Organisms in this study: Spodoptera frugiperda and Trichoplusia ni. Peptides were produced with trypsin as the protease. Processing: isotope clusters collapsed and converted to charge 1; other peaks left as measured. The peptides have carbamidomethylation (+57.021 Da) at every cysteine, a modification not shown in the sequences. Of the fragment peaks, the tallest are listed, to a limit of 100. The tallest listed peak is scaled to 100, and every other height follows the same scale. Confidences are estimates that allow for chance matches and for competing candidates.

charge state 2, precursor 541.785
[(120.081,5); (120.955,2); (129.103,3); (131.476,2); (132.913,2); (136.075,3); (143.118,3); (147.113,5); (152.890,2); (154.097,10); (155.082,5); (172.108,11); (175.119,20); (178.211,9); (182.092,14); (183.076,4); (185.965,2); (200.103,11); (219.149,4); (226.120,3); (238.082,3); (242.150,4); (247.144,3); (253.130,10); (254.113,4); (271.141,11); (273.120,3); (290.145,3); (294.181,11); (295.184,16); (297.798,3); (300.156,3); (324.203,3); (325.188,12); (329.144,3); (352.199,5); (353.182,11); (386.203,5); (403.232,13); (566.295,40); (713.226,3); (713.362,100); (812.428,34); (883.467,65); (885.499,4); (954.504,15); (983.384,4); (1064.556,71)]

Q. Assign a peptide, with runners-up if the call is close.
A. QAAVFYLDR
Confidence in the match: very strong
Not ruled out: none close

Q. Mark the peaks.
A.
immonium F: 120.081
immonium Y: 136.075
a2+: 172.108
y1+: 175.119
b2-H2O+: 182.092
b2-NH3+: 183.076
b2+: 200.103
int. VF-CO: 219.149
int. AAV: 242.150
int. VF: 247.144
b3-H2O+: 253.130
b3-NH3+: 254.113
b3+: 271.141
y2-NH3+: 273.120
y2+: 290.145
b4-H2O+: 352.199
b4-NH3+: 353.182
y3-NH3+: 386.203
y3+: 403.232
y4+: 566.295
y5+: 713.362
y6+: 812.428
y7+: 883.467
y8+: 954.504

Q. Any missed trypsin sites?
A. None were missed.

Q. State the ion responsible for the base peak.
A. m/z: 713.362 | Ion: y5+ | Description: the last 5 residues (FYLDR), charge 1+